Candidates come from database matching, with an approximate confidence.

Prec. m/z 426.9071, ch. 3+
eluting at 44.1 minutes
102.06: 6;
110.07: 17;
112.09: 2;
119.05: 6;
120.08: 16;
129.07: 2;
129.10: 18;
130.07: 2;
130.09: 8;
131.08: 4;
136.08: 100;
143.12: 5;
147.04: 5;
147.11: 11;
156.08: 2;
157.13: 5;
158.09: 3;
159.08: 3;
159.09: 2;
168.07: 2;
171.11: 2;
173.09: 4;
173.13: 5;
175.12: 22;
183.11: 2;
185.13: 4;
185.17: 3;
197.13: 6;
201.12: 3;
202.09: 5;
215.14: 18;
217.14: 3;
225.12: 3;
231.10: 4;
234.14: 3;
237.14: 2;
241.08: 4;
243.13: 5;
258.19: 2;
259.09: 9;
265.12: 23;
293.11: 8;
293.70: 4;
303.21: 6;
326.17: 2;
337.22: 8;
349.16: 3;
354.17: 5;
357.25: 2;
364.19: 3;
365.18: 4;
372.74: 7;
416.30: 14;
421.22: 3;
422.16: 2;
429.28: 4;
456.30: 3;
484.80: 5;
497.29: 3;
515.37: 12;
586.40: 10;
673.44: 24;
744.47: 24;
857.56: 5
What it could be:
1. YEELASAVLKR | firm
Formula: C57H95N15O18
Monoisotopic mass: 1277.6980 Da
Source protein: UDP-glucuronosyltransferase 1A6 (UGT1A6, P19224)
Order not shown by the fragments: Y1-E2
Interpreted peaks: 175.12 is y1 | 303.21 is y2 | 416.30 is y3 | 515.37 is y4 | 258.19 is y4^2+ | 586.40 is y5 | 293.70 is y5^2+ | 673.44 is y6 | 337.22 is y6^2+ | 744.47 is y7 | 372.74 is y7^2+ | 857.56 is y8 | 429.28 is y8^2+ | 293.11 is b2 | 422.16 is b3 | 158.09 is y1-NH3 | 484.80 is y9-H2O^2+ | 265.12 is a2 | 131.08 is internal AS-CO | 143.12 is internal AV-CO | 157.13 is internal LA-CO | 159.08 is internal AS | 171.11 is internal AV | 185.13 is internal LA | 215.14 is internal EL-CO | 225.12 is internal EL-H2O | 231.10 is internal EE-CO | 241.08 is internal EE-H2O | 243.13 is internal EL | 259.09 is internal EE | 102.06 is imm(E) | 112.09 is imm(R-NH3) | 136.08 is imm(Y)

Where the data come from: Origin (species): Homo sapiens. Sample conditions: material: liver tissue; method: LC-MS/MS, Q Exactive HF. The proteins were cleaved with trypsin. Precursors were fragmented using HCD.